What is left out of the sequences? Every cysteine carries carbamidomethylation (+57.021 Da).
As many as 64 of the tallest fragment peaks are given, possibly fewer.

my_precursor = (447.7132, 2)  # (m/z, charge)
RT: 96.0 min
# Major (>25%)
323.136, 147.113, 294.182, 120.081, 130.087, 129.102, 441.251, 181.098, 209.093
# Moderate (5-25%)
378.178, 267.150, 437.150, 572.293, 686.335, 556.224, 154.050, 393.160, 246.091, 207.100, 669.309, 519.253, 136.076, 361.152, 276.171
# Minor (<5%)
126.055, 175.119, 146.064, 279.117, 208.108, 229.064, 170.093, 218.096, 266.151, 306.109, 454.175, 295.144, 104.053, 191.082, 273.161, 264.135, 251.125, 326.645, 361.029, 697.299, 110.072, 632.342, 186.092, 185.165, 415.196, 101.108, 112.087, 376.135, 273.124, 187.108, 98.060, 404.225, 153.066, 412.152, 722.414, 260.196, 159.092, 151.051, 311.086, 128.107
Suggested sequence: [Gln->pyro-Glu]-QPNMFFK
Reliability: 99%
Elemental formula: C43H59N9O10S; Calculated mass: 893.4106 Da
Fragment ions:
imm K: 101.108
imm M: 104.053
imm F: 120.081
y1-H2O: 129.102
y1-NH3: 130.087
y1: 147.113
a2: 181.098
b2-H2O: 191.082
b2: 209.093
int NM-CO: 218.096
int NM: 246.091
y2-H2O: 276.171
int MF: 279.117
y2: 294.182
a3: 295.144
b3-NH3: 306.109
b3: 323.136
int NMF: 393.160
b4-NH3: 437.150
y3: 441.251
b4: 454.175
y4: 572.293
y5-NH3: 669.309
y5: 686.335

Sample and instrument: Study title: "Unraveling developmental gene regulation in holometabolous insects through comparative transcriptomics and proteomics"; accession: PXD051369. Taxonomy: Bombyx mori. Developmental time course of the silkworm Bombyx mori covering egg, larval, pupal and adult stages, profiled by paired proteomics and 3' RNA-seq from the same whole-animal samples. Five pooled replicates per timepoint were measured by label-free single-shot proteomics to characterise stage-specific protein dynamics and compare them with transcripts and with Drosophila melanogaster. The sample was digested using trypsin. Instrument = Orbitrap Exploris 480; fragmentation = HCD.